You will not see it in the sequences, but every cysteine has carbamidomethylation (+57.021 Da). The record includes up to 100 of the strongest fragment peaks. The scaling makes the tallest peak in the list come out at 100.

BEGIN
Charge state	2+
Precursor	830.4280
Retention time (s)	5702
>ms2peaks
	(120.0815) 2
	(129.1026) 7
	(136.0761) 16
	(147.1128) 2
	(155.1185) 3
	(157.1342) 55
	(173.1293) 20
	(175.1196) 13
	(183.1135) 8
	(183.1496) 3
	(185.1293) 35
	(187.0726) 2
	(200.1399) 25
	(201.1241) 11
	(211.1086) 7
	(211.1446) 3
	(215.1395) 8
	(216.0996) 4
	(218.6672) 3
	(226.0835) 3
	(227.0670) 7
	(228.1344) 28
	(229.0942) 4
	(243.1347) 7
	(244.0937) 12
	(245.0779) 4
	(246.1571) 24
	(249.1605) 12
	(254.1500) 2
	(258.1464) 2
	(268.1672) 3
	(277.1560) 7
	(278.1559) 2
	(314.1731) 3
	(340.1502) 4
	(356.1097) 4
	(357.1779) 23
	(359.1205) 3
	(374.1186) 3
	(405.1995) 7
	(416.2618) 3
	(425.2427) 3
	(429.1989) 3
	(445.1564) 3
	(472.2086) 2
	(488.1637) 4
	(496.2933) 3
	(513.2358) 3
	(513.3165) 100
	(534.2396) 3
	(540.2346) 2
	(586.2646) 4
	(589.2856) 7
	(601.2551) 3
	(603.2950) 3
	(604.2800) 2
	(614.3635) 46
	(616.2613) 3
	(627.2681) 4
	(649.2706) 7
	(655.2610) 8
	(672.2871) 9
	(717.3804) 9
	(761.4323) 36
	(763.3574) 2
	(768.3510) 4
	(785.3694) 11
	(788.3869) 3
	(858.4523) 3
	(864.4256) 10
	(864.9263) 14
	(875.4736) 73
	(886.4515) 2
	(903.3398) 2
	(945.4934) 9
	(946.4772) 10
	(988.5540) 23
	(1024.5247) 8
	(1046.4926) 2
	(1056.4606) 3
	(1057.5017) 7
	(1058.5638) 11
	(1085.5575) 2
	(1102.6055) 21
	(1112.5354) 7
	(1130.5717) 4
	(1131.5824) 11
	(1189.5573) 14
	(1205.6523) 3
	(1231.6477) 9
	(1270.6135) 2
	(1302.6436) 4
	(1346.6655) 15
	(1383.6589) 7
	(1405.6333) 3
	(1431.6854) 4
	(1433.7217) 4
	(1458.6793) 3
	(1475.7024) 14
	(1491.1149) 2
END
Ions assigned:
| m/z | ion |
|---|---|
| 175.1196 | y1+ |
| 246.1571 | y2+ |
| 416.2618 | y4+ |
| 513.3165 | y5+ |
| 614.3635 | y6+ |
| 761.4323 | y7+ |
| 875.4736 | y8+ |
| 988.5540 | y9+ |
| 1102.6055 | y10+ |
| 1231.6477 | y11+ |
| 1346.6655 | y12+ |
| 185.1293 | b2+ |
| 314.1731 | b3+ |
| 429.1989 | b4+ |
| 672.2871 | b6+ |
| 785.3694 | b7+ |
| 1046.4926 | b9+ |
| 496.2933 | y5-NH3+ |
| 858.4523 | y8-NH3+ |
| 1458.6793 | y13-NH3+ |
| 540.2346 | b5-H2O+ |
| 655.2610 | b6-NH3+ |
| 768.3510 | b7-NH3+ |
| 157.1342 | a2+ |
| 200.1399 | internal NL-CO |
| 215.1395 | internal IE-CO |
| 216.0996 | internal EN-CO |
| 226.0835 | internal EN-H2O |
| 227.0670 | internal ED-H2O |
| 228.1344 | internal NL |
| 243.1347 | internal IE |
| 244.0937 | internal EN |
| 245.0779 | internal ED |
| 268.1672 | internal PGI |
| 356.1097 | internal EDE-H2O |
| 357.1779 | internal ENL |
| 359.1205 | internal DEN |
| 374.1186 | internal EDE |
| 472.2086 | internal DENL |
| 488.1637 | internal EDEN |
| 120.0815 | imm F |
Suggested sequence: AIEDENLNFTPGIAR - 99%
Modifications: none; Formula: C72H114N20O25; Precursor error: +9.1 ppm; Share of listed intensity explained: 65%; Taxon: Nematostella vectensis; Observed mass: 1658.841 Da; Order taken from the database: A1-I2, G12-I13

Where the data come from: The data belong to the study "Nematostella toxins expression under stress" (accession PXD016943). Sampled organism(s): Nematostella vectensis. The sample: material: whole polyps (3 females pooled); strain: North Carolina population; treatment: control (20 °C, normal conditions). The sample was digested using trypsin. The peptide ions were fragmented by HCD; the mass spectrometer was Q Exactive.